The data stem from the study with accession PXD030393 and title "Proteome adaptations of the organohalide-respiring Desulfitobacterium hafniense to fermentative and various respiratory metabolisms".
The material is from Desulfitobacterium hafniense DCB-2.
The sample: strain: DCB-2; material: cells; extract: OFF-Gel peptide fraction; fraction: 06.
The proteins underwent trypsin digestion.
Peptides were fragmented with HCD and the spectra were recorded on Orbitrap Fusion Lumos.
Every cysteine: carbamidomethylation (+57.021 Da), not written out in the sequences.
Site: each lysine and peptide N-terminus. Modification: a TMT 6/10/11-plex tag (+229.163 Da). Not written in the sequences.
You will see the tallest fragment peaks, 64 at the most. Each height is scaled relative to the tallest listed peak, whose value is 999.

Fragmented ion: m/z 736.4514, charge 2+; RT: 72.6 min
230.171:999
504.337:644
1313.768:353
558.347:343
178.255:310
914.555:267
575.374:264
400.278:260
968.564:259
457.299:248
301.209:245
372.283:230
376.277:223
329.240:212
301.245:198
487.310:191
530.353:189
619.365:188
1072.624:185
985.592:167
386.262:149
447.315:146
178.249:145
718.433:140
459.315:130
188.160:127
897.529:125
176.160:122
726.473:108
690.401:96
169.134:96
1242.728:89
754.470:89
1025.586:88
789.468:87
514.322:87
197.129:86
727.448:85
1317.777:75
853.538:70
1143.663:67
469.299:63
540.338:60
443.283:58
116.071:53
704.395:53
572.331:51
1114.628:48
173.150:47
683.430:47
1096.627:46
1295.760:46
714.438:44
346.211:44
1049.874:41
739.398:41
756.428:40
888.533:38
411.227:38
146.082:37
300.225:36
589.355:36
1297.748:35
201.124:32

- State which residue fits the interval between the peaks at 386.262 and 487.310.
  The separation is 101.048, consistent with threonine (T) at residue mass 101.048.

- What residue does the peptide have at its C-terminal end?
  A (alanine).

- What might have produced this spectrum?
  VGTPVVDGAKA, probability 98%

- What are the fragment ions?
  tag ion 230.171
y4-NH3 558.347
y4 575.374
y8-NH3 968.564
b1 329.240
a1 301.245
b3 487.310
y8 985.592
b2 386.262
y2 447.315
a3 459.315
b7 897.529
y5 690.401
b9 1025.586
y6 789.468
p-H2O++ 727.448
y10 1143.663
b3-H2O 469.299
y10++ 572.331
b5 683.430
y7 888.533
internal-PVVD 411.227

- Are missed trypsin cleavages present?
  The number of missed sites is 1: after K10.

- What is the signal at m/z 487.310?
  m/z 487.310 corresponds to b3, i.e. the first 3 residues (VGT), charge 1+.

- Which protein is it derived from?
  Large ribosomal subunit protein bL21 (rplU, B8FUS3), residues 49 to 59.